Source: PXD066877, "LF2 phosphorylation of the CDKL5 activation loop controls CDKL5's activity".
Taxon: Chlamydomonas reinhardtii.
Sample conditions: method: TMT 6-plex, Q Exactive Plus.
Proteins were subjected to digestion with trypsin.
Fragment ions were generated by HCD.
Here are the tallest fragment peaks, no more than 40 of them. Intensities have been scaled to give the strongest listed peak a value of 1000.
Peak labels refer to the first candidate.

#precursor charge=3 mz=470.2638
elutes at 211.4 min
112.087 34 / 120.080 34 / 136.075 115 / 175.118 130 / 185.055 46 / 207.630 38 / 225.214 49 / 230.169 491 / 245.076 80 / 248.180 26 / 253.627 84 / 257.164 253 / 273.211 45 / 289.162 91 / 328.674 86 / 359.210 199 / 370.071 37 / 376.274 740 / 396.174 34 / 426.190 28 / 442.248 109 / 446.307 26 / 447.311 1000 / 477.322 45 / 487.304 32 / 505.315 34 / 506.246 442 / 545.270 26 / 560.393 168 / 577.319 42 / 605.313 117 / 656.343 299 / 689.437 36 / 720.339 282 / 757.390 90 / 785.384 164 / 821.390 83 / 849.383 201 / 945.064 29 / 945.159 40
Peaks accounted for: 376.274 [y(1)+ +K(+229.16)], 447.311 [y(2)+ +A], 560.393 [y(3)+ +L], 689.437 [y(4)+ +E], 359.210 [b(1)+ +(+229.16)-E], 506.246 [b(2)+ +M(+15.99)], 605.313 [b(3)+ +V], 720.339 [b(4)+ +D], 849.383 [b(5)+ +E], 442.248 [b(2)-CH4SO+], 656.343 [b(4)-CH4SO+], 785.384 [b(5)-CH4SO+], 577.319 [a(3)+], 821.390 [a(5)+], 245.076 [internal DE], 230.169 [tag ion]
Match: (+229.16)-EM(+15.99)VDELAK(+229.16)
Confidence in the match: confident
Calculated mass: 1407.7685 Da | Backbone bonds with an ion: 7 of 7 | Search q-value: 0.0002